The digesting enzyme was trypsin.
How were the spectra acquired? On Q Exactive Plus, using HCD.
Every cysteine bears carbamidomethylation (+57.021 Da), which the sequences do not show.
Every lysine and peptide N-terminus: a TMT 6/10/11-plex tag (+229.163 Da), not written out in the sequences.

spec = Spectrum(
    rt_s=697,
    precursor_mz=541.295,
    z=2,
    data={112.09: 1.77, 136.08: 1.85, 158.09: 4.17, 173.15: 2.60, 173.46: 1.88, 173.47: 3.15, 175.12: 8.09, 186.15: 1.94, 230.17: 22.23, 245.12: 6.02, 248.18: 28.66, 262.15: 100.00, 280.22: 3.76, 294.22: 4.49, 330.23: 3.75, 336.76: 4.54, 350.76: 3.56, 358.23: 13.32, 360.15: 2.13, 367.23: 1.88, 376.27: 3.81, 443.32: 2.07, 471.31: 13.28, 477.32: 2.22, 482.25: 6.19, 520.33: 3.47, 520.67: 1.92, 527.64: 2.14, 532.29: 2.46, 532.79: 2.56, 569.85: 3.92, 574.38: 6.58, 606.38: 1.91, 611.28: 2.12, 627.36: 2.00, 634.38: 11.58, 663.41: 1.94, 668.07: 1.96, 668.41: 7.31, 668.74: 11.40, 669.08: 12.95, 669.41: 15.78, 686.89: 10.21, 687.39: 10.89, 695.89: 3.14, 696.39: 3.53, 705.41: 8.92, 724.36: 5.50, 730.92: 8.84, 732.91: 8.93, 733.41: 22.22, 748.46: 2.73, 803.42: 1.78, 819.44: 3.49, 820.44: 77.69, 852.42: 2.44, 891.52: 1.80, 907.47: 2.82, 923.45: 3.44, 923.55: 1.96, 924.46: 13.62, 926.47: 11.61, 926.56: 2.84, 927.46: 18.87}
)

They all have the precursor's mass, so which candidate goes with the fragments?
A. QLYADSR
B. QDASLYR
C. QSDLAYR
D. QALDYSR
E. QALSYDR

A
The b and y ion matches total 10 for A, 4 for B, 4 for C, 6 for D and 4 for E.

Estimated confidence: very strong
Explained peaks:
112.09	imm. R-NH3
136.08	imm. Y
158.09	y1-NH3
175.12	y1
230.17	cleaved tag
245.12	y2-NH3
262.15	y2
330.23	a1
358.23	b1
360.15	y3-NH3
443.32	a2
471.31	b2
532.29	precursor-H2O^2+
532.79	precursor-H2O^2+ isotope
606.38	a3
611.28	y5
634.38	b3
705.41	b4
724.36	y6
803.42	b5-NH3
820.44	b5
907.47	b6